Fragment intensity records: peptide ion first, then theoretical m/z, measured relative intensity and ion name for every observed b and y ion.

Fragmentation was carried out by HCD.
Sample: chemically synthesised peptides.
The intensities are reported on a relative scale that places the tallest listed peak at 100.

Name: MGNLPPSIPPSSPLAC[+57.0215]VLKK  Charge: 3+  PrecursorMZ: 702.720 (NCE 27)
147.113 2 y1
189.069 1 b2
275.208 2 y2
303.112 37 b3
388.292 1 y3
416.196 11 b4
464.786 4 y8++
508.302 2 y9++
513.249 3 b5
600.344 1 y11++
648.871 28 y12++
697.334 2 b7
705.413 1 y13++
718.428 1 y6
797.455 13 y15++
810.418 5 b8
845.982 100 y16++
902.524 2 y17++
928.565 3 y8
1199.682 2 y11
1296.734 8 y12

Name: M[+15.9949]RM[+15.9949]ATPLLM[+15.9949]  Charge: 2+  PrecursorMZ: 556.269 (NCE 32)
166.053 100 y1
279.137 57 y2
312.136 8 b5++
360.662 10 b6++
392.221 2 y3
417.204 3 b7++
451.179 1 b3
473.746 2 b8++
489.274 21 y4
522.216 2 b4
623.264 39 b5
833.401 51 b7
946.485 22 b8

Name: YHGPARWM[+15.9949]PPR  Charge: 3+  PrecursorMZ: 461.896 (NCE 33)
175.119 4 y1
272.172 1 y2
301.130 45 b2
358.151 5 b3
369.224 12 y3
465.242 1 y7++
513.769 20 y8++
516.260 1 y4
542.279 100 y9++
610.809 6 y10++
702.339 3 y5

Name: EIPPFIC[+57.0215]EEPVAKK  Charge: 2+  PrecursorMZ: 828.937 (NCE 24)
147.113 1 y1
243.134 2 b2
275.208 1 y2
340.187 1 b3
346.245 1 y3
542.366 1 y5
584.308 1 b5
610.821 1 y10++
659.347 1 y11++
697.392 1 b6
707.874 100 y12++
960.482 2 y8
1073.566 1 y9
1220.634 1 y10
1317.687 2 y11
1414.740 2 y12

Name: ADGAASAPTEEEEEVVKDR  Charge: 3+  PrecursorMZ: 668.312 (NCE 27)
175.119 4 y1
187.071 11 b2
244.093 28 b3
290.146 2 y2
315.130 20 b4
386.167 7 b5
418.241 5 y3
473.199 3 b6
502.256 1 y8++
517.309 3 y4
544.236 3 b7
566.778 1 y9++
616.378 2 y5
631.299 3 y10++
681.823 3 y11++
730.349 100 y12++
745.420 2 y6
765.868 33 y13++
809.384 66 y14++
844.902 68 y15++
874.463 2 y7
880.421 7 y16++
908.932 19 y17++
966.445 3 y18++
1003.505 4 y8
1132.548 4 y9
1261.591 1 y10
1362.638 1 y11
1459.691 4 y12

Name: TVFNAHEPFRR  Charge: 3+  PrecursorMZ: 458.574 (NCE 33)
175.119 32 y1
201.123 11 b2
288.174 3 y4++
352.696 1 y5++
421.225 7 y6++
456.744 11 y7++
513.765 20 y8++
575.341 11 y4
587.299 100 y9++
636.833 7 y10++
704.384 2 y5
841.443 1 y6

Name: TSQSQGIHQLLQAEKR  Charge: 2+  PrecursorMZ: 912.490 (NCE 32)
175.119 49 y1
303.214 50 y2
317.146 7 b3
404.178 9 b4
432.257 9 y3
503.294 24 y4
532.236 4 b5
561.823 12 y9++
589.258 14 b6
631.352 31 y5
646.875 12 y11++
710.905 5 y12++
744.436 46 y6
754.421 32 y13++
818.450 23 y14++
839.401 26 b8
857.520 46 y7
861.966 12 y15++
967.459 20 b9
985.579 60 y8
1080.543 15 b10
1122.638 100 y9
1193.627 18 b11
1235.722 10 y10
1292.743 43 y11
1321.686 7 b12
1392.723 7 b13
1420.802 11 y12
1507.834 11 y13
1521.766 12 b14
1649.861 11 b15

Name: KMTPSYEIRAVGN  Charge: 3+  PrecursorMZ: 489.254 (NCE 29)
133.061 100 y1
190.082 30 y2
260.143 6 b2
360.188 2 y4
361.190 14 b3
458.243 3 b4
516.289 22 y5
545.275 35 b5
553.787 9 b9++
589.305 21 b10++
629.373 36 y6
638.840 33 b11++
667.350 25 b12++
708.339 16 b6
758.416 23 y7
837.381 9 b7
921.479 4 y8

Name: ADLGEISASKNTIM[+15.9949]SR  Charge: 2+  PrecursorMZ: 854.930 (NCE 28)
175.119 7 y1
187.071 6 b2
262.151 5 y2
300.155 30 b3
357.177 13 b4
409.186 9 y3
486.219 55 b5
512.266 3 y9++
522.270 7 y4
555.782 17 y10++
599.304 17 b6
612.324 34 y11++
623.318 10 y5
676.846 12 y12++
686.336 9 b7
705.356 42 y13++
737.361 26 y6
757.373 4 b8
761.898 100 y14++
819.412 8 y15++
844.405 4 b9
865.456 21 y7
952.488 41 y8
1023.525 32 y9
1086.543 4 b11
1110.557 97 y10
1187.590 3 b12
1223.641 30 y11
1300.674 3 b13
1352.684 7 y12
1409.705 8 y13

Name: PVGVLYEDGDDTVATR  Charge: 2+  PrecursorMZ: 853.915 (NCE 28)
175.119 13 y1
197.128 34 b2
254.150 54 b3
276.167 8 y2
347.204 8 y3
353.218 89 b4
466.302 43 b5
547.320 23 y5
629.366 20 b6
662.347 15 y6
758.408 15 b7
777.374 7 y7
805.389 5 y15++
834.395 41 y8
873.435 11 b8
949.422 40 y9
1078.465 64 y10
1241.528 100 y11
1354.612 81 y12
1453.681 7 y13
1510.702 40 y14